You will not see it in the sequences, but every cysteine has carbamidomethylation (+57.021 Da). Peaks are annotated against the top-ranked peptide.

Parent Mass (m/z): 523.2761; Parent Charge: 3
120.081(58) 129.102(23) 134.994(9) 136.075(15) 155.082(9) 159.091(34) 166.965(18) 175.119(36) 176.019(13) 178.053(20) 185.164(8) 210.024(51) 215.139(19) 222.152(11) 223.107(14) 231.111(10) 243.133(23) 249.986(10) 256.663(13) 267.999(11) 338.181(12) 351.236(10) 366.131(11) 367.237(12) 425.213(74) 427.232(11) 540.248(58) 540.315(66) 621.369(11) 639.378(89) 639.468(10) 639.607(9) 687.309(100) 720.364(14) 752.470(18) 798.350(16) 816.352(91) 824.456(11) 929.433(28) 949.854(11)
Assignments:
* 175.119 = y1+
* 338.181 = y2+
* 425.213 = y3+
* 540.248 = y4+
* 687.309 = y5+
* 816.352 = y6+
* 929.433 = y7+
* 427.232 = b5+
* 540.315 = b6+
* 639.378 = b7+
* 752.470 = b8+
* 798.350 = y6-H2O+
* 621.369 = b7-H2O+
* 155.082 = internal GP
* 215.139 = internal LE-CO
* 243.133 = internal LE
* 366.131 = internal DSY
* 120.081 = F immonium
* 136.075 = Y immonium
Putative IDs:
- SGKGPIVLEFDSYR 0.99
Calculated mass: 1566.8042 Da | Matched intensity: 70% | Bond coverage: 9 of 13

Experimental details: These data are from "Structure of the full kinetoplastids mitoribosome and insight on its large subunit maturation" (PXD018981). The study's record names Leishmania tarentolae and Trypanosoma cruzi cruzi. The protein sample was treated with trypsin for digestion. Spectrometer: Q Exactive.